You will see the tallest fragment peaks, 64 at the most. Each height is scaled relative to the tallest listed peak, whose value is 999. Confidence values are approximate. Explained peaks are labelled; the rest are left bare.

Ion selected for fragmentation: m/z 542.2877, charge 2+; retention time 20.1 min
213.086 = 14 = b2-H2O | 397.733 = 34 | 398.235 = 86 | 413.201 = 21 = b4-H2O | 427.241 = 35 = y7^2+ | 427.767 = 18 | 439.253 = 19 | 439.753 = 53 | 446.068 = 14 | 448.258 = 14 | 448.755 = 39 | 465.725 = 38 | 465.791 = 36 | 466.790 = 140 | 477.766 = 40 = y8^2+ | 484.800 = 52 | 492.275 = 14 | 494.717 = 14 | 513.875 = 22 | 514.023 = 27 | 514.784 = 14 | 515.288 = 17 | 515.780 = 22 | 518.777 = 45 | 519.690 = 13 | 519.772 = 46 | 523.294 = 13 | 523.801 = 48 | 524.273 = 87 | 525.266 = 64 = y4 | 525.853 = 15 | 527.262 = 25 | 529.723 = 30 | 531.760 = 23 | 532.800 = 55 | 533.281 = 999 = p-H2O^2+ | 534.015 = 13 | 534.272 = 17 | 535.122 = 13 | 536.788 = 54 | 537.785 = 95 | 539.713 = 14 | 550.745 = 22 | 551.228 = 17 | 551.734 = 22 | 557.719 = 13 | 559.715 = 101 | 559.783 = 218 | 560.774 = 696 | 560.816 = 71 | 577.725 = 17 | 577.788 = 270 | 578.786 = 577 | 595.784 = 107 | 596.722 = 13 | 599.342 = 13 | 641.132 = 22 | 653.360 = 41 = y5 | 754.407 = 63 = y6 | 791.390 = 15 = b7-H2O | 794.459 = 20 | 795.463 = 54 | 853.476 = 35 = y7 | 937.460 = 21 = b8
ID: ETVTKSYQK
ID confidence: 0.99
PTMs: none
Monoisotopic mass: 1082.5608 Da
Precursor error: +0.1 ppm
Share of listed intensity explained: 28%
Protein match: Caldesmon (CALD1, Q05682)
Residues: 166-174
Protein's organism: Homo sapiens
Neutral mass: 1082.561 Da
Order not shown by the fragments: S6-Q8

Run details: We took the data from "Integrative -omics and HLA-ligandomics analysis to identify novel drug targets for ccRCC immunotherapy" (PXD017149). Material from Homo sapiens was analysed. Sample conditions: material: tumor tissue; clinical group: clear cell renal cell carcinoma; extract: HLA class I peptides (W6/32 immunoprecipitation). Digestion enzyme: none used. Spectra were recorded on LTQ Orbitrap using CID fragmentation.